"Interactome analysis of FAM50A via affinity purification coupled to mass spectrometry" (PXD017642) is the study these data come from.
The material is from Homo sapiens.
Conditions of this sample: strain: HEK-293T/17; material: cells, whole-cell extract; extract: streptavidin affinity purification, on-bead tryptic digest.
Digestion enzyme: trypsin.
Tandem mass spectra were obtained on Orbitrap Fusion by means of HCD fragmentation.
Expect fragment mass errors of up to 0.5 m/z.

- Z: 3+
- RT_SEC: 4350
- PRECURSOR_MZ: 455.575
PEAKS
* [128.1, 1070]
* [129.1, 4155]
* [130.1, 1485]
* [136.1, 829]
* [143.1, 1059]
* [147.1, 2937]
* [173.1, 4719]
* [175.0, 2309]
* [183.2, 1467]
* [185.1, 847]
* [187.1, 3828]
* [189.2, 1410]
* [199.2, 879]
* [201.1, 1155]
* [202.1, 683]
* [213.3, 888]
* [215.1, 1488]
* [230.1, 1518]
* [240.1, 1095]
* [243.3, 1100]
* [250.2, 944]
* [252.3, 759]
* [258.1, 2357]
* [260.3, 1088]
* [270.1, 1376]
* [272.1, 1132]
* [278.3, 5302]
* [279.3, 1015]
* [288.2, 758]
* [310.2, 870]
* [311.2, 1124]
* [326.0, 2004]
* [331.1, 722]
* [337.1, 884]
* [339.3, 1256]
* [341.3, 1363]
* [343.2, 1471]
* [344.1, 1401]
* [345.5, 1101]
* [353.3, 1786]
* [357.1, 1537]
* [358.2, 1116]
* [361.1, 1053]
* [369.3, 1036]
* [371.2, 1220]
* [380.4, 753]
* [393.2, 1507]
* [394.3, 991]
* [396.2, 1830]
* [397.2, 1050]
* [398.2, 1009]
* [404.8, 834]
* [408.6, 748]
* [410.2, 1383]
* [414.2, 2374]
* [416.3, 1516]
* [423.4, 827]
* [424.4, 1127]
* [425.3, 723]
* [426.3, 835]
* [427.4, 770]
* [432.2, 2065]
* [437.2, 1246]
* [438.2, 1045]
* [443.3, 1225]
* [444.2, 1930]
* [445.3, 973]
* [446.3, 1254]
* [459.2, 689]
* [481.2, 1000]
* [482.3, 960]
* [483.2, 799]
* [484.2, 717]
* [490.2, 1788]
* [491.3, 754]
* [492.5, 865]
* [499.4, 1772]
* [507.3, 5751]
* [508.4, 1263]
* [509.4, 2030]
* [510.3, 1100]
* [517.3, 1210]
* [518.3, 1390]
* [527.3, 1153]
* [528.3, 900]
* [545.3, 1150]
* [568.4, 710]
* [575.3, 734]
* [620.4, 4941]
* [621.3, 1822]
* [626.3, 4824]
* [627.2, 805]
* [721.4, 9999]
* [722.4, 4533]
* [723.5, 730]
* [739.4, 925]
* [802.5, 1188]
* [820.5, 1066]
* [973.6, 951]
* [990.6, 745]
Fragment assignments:
* 147.1 = y1
* 278.3 = y2
* 393.2 = y3
* 507.3 = y4
* 620.4 = y5
* 721.4 = y6
* 361.1 = y6^2
* 820.5 = y7
* 990.6 = y9
* 175.0 = b2
* 432.2 = b5
* 545.3 = b6
* 129.1 = y1-H2O
* 490.2 = y4-NH3
* 258.1 = b3-H2O
* 414.2 = b5-H2O
* 527.3 = b6-H2O
* 626.3 = b7-H2O
* 491.3 = y4-NH3 isotope
* 508.4 = y4 isotope
* 621.3 = y5 isotope
* 627.2 = b7-H2O isotope
* 722.4 = y6 isotope
Likeliest peptide: SSTVGLVTLNDMK (very high, 99%)
Modified residues: none | Matched intensity: 41% | Backbone bonds with an ion: 10 of 12 | Observed mass: 1363.703 Da | Residues whose order the peaks leave open: T3-V4